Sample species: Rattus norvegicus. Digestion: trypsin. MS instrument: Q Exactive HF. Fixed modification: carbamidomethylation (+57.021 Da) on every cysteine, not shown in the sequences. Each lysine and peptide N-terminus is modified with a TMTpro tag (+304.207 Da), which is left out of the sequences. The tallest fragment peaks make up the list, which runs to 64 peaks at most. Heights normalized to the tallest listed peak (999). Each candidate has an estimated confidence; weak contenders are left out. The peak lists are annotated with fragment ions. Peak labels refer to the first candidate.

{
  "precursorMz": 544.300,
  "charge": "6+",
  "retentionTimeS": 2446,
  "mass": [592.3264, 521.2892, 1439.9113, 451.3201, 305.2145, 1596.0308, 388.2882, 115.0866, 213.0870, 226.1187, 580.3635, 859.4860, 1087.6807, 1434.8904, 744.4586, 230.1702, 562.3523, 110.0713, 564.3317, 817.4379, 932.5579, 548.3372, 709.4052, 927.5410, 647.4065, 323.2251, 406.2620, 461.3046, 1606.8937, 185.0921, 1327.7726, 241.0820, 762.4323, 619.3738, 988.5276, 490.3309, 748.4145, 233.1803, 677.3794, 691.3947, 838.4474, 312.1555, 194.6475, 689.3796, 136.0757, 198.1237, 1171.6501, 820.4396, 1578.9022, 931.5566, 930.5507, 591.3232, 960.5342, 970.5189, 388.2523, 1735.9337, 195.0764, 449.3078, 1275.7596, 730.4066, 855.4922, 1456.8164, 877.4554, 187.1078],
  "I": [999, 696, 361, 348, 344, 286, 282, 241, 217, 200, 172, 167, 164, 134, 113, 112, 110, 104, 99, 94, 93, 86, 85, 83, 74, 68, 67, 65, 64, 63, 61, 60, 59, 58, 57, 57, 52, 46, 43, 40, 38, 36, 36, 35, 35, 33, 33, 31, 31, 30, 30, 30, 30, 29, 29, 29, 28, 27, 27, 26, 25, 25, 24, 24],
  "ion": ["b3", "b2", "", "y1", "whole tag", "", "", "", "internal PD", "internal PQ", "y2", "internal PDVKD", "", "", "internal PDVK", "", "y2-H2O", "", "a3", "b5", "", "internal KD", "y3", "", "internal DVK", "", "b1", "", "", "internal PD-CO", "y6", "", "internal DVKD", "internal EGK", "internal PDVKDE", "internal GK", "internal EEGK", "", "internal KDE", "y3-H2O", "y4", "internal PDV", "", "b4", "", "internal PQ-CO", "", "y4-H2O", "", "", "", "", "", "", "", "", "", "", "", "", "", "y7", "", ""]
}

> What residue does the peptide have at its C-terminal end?
Lysine, i.e. K.

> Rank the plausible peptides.
TDAPQPDVKDEEGKEEEK
Estimated confidence: 0.99

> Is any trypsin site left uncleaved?
Yes, 2: after K9 and K14.

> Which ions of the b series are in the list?
b1, b2, b3, b4 and b5.

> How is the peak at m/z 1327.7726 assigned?
mz=1327.7726; ion=y6; description=the last 6 residues (GKEEEK), charge 1+